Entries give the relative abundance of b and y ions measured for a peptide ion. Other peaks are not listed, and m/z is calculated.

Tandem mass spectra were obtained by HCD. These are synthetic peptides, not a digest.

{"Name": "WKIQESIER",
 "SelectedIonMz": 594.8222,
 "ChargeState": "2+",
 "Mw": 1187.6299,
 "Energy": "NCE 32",
 "mass_to_charge": [175.119, 304.162, 315.182, 381.193, 417.246, 428.266, 437.735, 501.783, 504.278, 556.324, 633.320, 685.367, 761.379, 874.463, 1002.558],
 "I": [92, 18, 159, 4, 17, 139, 4, 267, 122, 5, 147, 7, 486, 999, 77],
 "assignment": ["y1", "y2", "b2", "y6²⁺", "y3", "b3", "y7²⁺", "y8²⁺", "y4", "b4", "y5", "b5", "y6", "y7", "y8"]}

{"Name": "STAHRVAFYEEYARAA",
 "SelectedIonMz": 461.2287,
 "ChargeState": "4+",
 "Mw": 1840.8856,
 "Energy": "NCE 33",
 "mass_to_charge": [161.092, 189.087, 194.619, 276.150, 277.146, 317.193, 326.680, 362.198, 388.230, 397.183, 435.733, 517.264, 551.294, 553.284, 581.786, 646.307, 652.353, 680.336, 723.390, 870.458, 1033.521, 1162.564],
 "I": [106, 44, 21, 63, 51, 236, 79, 394, 999, 26, 371, 154, 678, 139, 164, 21, 40, 176, 157, 214, 37, 22],
 "assignment": ["y2", "b2", "y4²⁺", "y5²⁺", "b5²⁺", "y3", "b6²⁺", "b7²⁺", "y4", "b4", "b8²⁺", "b9²⁺", "y5", "b5", "b10²⁺", "b11²⁺", "b6", "y6", "b7", "b8", "b9", "b10"]}

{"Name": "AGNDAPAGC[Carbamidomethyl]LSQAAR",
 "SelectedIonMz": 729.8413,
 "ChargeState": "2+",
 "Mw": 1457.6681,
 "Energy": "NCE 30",
 "mass_to_charge": [129.066, 175.119, 243.109, 246.156, 317.193, 358.136, 429.173, 445.252, 515.759, 526.226, 532.284, 551.277, 597.263, 608.791, 645.368, 805.398, 862.420, 933.457, 1030.510, 1101.547, 1216.574],
 "I": [12, 28, 33, 22, 24, 95, 55, 18, 211, 10, 67, 45, 4, 5, 42, 42, 178, 108, 999, 84, 32],
 "assignment": ["b2", "y1", "b3", "y2", "y3", "b4", "b5", "y4", "y10²⁺", "b6", "y5", "y11²⁺", "b7", "y12²⁺", "y6", "y7", "y8", "y9", "y10", "y11", "y12"]}

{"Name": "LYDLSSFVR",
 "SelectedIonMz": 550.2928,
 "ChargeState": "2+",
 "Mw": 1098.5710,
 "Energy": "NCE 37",
 "mass_to_charge": [175.119, 274.187, 277.155, 392.182, 421.256, 508.288, 595.320, 708.404, 823.431, 986.494],
 "I": [315, 54, 184, 297, 54, 183, 504, 539, 999, 256],
 "assignment": ["y1", "y2", "b2", "b3", "y3", "y4", "y5", "y6", "y7", "y8"]}

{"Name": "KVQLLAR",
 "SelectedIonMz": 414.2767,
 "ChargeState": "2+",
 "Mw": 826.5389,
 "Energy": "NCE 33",
 "mass_to_charge": [175.119, 228.171, 246.156, 359.240, 469.313, 472.324, 600.383, 699.451],
 "I": [999, 94, 123, 186, 13, 299, 979, 636],
 "assignment": ["y1", "b2", "y2", "y3", "b4", "y4", "y5", "y6"]}

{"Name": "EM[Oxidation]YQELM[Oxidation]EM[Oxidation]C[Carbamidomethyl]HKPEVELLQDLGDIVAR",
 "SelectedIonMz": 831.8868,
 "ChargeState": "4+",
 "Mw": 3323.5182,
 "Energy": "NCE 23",
 "mass_to_charge": [175.119, 246.156, 277.085, 345.224, 372.224, 429.738, 440.149, 458.309, 493.767, 550.309, 573.336, 606.851, 630.357, 742.646, 743.441, 780.340, 823.026, 858.468, 861.369, 899.063, 962.466, 966.531, 986.527, 1113.465, 1120.064, 1170.007, 1291.550],
 "I": [54, 80, 70, 146, 81, 39, 18, 121, 163, 57, 175, 17, 999, 70, 196, 124, 54, 425, 241, 35, 27, 23, 247, 96, 29, 87, 86],
 "assignment": ["y1", "y2", "b2", "y3", "y7²⁺", "y8²⁺", "b3", "y4", "y9²⁺", "y10²⁺", "y5", "y11²⁺", "y6", "b17³⁺", "y7", "b18³⁺", "b19³⁺", "y8", "b20³⁺", "b21³⁺", "y24³⁺", "y17²⁺", "y9", "b17²⁺", "y19²⁺", "b18²⁺", "b20²⁺"]}

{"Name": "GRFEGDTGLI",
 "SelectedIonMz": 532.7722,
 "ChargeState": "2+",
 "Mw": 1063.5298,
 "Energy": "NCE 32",
 "mass_to_charge": [132.102, 214.130, 245.186, 382.172, 403.255, 410.683, 490.241, 547.262, 662.289, 763.337, 820.358, 933.442],
 "I": [299, 19, 120, 24, 13, 48, 45, 22, 196, 84, 999, 433],
 "assignment": ["y1", "b2", "y2", "b7²⁺", "y4", "b8²⁺", "b4", "b5", "b6", "b7", "b8", "b9"]}